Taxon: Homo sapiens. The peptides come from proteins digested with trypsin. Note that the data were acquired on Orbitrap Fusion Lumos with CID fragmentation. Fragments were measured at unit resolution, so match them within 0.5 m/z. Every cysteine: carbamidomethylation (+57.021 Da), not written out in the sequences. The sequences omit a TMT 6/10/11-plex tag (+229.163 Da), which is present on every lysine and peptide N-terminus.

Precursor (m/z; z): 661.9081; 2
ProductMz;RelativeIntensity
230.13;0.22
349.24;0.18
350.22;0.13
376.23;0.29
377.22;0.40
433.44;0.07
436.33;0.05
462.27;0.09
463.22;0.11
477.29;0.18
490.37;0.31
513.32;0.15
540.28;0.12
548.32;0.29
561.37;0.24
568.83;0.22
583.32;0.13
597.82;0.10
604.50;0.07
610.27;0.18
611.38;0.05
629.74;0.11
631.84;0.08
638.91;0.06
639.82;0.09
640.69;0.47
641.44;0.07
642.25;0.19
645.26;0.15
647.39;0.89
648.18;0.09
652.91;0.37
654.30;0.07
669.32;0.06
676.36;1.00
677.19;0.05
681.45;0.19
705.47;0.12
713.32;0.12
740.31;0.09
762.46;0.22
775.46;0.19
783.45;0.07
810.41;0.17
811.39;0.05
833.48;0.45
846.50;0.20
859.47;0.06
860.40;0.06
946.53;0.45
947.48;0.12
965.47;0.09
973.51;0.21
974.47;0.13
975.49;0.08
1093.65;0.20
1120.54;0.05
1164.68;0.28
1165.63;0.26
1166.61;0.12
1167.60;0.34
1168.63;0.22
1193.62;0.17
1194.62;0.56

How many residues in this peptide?
Residue count: 8.

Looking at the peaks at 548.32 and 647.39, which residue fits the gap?
It works out to 99.07, which fits valine (V) (residue mass 99.07).

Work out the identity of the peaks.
{"a1+": 349.24, "y1+": 376.23, "b1+": 377.22, "a2+": 462.27, "y2+": 477.29, "b2+": 490.37, "y3+": 548.32, "b3+": 561.37, "y4+": 647.39, "prec-H2O++": 652.91, "b4+": 676.36, "b4+ iso1": 677.19, "y5+": 762.46, "b5+": 775.46, "y6+": 833.48, "b6+": 846.50, "y7+": 946.53}

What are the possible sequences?
FIADVATK
Conf.: 0.99
Alternatives: none

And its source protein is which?
Adenosine deaminase 2 (ADA2, Q9NZK5), residues 504 to 511.

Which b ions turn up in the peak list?
b1, b2, b3, b4, b5 and b6.

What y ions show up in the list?
y1, y2, y3, y4, y5, y6 and y7.

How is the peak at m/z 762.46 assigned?
Peak m/z 762.46 -> y5+: the last 5 residues (DVATK), charge 1+.